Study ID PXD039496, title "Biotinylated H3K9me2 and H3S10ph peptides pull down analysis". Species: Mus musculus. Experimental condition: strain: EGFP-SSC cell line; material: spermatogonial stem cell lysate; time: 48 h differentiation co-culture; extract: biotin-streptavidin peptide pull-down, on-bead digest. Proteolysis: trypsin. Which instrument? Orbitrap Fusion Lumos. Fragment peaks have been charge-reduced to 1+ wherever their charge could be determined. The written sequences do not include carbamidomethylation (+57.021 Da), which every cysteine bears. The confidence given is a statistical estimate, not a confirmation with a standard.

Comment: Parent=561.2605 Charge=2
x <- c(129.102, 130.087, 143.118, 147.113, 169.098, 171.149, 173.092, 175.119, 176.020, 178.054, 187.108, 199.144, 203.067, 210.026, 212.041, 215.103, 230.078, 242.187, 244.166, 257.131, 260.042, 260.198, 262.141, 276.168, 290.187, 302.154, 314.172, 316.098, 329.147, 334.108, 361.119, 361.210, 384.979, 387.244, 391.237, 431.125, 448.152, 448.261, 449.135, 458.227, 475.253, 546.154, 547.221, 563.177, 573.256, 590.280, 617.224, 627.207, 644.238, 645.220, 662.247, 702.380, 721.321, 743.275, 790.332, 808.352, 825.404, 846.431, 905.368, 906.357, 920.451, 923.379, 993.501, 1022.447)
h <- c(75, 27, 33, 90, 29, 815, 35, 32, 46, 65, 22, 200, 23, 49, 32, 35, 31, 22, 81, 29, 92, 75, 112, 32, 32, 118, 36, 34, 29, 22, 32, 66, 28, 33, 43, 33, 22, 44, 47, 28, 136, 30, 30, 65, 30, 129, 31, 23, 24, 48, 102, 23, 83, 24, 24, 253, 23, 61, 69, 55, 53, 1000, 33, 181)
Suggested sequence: VVDSMDNVDK
Confidence in the match: 99%
Formula: C45H76N12O19S | Calculated monoisotopic mass: 1120.5070 Da | Precursor mass error: -0.5 ppm | Share of listed intensity explained: 70% | Cleavages seen: 9 of 9 | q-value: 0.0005 | Taxon: Mus musculus | Measured neutral mass: 1120.506 Da | Order not shown by the fragments: none
Labelled peaks: 147.113 [y1], 262.141 [y2], 361.210 [y3], 475.253 [y4], 590.280 [y5], 721.321 [y6], 808.352 [y7], 923.379 [y8], 1022.447 [y9], 199.144 [b2], 314.172 [b3], 129.102 [y1-18], 130.087 [y1-17], 458.227 [y4-17], 573.256 [y5-17], 905.368 [y8-18], 906.357 [y8-17], 171.149 [a2], 187.108 [int VD-28], 203.067 [int DS], 215.103 [int VD], 230.078 [int DN], 316.098 [int DSM-18], 329.147 [int DNV], 334.108 [int DSM], 361.119 [int MDN], 448.152 [int SMDN], 449.135 [int DSMD]